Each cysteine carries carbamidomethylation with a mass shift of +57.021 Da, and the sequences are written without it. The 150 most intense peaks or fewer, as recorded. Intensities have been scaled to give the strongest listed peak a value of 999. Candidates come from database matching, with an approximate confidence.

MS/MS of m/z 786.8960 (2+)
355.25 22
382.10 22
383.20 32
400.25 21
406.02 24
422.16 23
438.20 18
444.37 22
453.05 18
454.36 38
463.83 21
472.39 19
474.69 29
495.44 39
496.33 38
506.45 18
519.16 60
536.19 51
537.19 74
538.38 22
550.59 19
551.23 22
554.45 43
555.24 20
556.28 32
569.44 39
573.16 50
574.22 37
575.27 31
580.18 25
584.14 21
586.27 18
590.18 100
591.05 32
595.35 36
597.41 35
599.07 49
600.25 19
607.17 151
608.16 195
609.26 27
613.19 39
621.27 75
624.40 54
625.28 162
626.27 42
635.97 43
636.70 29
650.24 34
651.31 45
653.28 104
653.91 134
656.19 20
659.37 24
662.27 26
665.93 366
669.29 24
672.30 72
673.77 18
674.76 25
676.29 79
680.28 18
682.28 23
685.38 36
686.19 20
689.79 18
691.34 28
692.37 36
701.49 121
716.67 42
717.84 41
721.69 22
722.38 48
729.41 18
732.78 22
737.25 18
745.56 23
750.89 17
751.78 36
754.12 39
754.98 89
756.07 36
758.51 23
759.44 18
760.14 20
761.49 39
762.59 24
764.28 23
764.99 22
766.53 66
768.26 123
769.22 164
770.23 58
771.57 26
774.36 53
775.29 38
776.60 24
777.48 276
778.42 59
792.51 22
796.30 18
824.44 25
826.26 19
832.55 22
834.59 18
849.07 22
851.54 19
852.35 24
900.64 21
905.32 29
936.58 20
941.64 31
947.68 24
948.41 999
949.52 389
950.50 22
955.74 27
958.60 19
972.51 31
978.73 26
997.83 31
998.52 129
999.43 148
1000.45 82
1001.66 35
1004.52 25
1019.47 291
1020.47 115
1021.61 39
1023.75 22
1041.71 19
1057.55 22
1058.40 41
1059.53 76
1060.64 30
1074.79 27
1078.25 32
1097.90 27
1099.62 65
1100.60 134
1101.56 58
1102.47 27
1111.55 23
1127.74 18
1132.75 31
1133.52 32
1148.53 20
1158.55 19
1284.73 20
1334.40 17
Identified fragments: 422.16 -> y3; 536.19 -> b6-18; 537.19 -> b6-17; 538.38 -> b6-17 iso1; 607.17 -> b7-18; 608.16 -> b7-17 or y11-18^2; 625.28 -> b7; 626.27 -> b7 iso1; 665.93 -> y12^2; 701.49 -> y13^2; 722.38 -> b8; 948.41 -> y8; 949.52 -> y8 iso1; 1004.52 -> b11; 1019.47 -> y9; 1020.47 -> y9 iso1; 1133.52 -> b12-18
Best hit: GNAPTIAPPGQFM(ox)QK (0.99)
Modified residues: oxidation on M13
Calculated monoisotopic mass: 1571.7766 Da
Matched intensity: 37%
Bonds covered: 7 of 14
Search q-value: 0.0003
Measured neutral mass: 1571.777 Da
Order not shown by the fragments: G1-N2, P4-I6, P9-Q11, M13-K15

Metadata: The specimen is from Ceratopteris richardii. Conditions of this sample: run type: fraction series; material: frond extract; extract: native extract, size exclusion chromatography. Protease for the digest: trypsin. Spectra were acquired on Orbitrap Fusion. The fragment scans are low resolution (about ±0.5 m/z).